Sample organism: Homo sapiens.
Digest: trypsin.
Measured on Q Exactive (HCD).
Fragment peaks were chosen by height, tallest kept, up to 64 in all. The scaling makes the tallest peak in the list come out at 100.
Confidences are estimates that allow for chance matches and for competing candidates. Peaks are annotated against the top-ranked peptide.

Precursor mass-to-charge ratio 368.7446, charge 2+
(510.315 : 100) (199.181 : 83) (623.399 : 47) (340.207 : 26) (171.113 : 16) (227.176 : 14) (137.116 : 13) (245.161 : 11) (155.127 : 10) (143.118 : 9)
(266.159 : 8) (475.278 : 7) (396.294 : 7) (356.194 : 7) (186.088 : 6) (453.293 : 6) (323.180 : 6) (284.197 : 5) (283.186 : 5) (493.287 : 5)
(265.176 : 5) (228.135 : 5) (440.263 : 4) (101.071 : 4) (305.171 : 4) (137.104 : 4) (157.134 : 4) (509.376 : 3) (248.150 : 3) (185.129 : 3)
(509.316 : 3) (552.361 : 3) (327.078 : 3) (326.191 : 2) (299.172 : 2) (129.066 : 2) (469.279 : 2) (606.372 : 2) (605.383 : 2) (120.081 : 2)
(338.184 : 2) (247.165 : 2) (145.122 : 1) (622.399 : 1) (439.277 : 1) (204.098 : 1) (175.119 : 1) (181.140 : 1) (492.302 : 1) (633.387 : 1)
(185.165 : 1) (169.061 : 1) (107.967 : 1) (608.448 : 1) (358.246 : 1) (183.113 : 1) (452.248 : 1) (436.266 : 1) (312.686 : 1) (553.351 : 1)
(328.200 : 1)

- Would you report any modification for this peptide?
  Yes, specifically a heavy SILAC label on K7.

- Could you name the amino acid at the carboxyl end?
  Lysine, written K.

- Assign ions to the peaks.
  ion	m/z
y1 +K[+8.0142]	155.127
y2 +Q	283.186
y3 +G	340.207
y4 +L	453.293
y5 +G	510.315
y6 +L	623.399
b2 +LL	227.176
b3 +G	284.197
y1-H2O	137.116
y2-H2O	265.176
y2-NH3	266.159
y3-NH3	323.180
y4-NH3	436.266
y5-NH3	493.287
y6-NH3	606.372
a2	199.181
internal-LG-CO	143.118
internal-LG	171.113
internal-GQ	186.088
internal-GLG	228.135
internal-LGQ	299.172
internal-GLGQ	356.194
Imm-Q	101.071

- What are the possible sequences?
    LLGLGQK[+8.0142] 99%

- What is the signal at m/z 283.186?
  The signal at m/z 283.186 is annotated y2: the last 2 residues (QK), charge 1+.

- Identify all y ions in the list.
  y1, y2, y3, y4, y5 and y6.

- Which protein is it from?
  Nuclear autoantigenic sperm protein (NASP, P49321), residues 46 to 52.

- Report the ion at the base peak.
  The peak at m/z 510.315 belongs to y5, i.e. the last 5 residues (GLGQK), charge 1+.